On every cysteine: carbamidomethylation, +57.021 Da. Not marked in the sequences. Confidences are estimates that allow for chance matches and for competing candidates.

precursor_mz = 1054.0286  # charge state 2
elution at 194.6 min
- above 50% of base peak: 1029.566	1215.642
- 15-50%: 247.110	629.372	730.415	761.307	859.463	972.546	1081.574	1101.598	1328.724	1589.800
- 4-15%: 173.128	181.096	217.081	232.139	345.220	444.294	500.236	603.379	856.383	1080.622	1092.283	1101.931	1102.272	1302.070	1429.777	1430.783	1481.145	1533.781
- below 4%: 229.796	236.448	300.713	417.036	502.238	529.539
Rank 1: SIDTTCTIWGLETGQVLGR
How sure: almost certain
Modifications: only the fixed ones
Chemical formula: C90H147N25O31S
Intensity explained: 73%
Bonds covered: 12 of 18
Precursor neutral mass: 2106.043 Da
Residues the ladder does not order: S1-T5, G14-Q15, G18-R19
Fragment assignments: 173.13 a2, 217.08 DT internal, 232.14 y2, 345.22 y3, 444.29 y4, 500.24 b5-H2O, 629.37 y6, 730.42 y7, 761.31 b7-H2O, 859.46 y8, 972.55 y9, 1029.57 y10, 1215.64 y11, 1328.72 y12, 1429.78 y13, 1430.78 y13 iso1, 1589.80 y14

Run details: Organism: Homo sapiens. Experimental condition: strain: K562; treatment: none (nuclear proteome); extract: nuclear extract, FASP digest; method: label-free, SAX fractionation; fraction: SAX pH 6. Frag. method: HCD.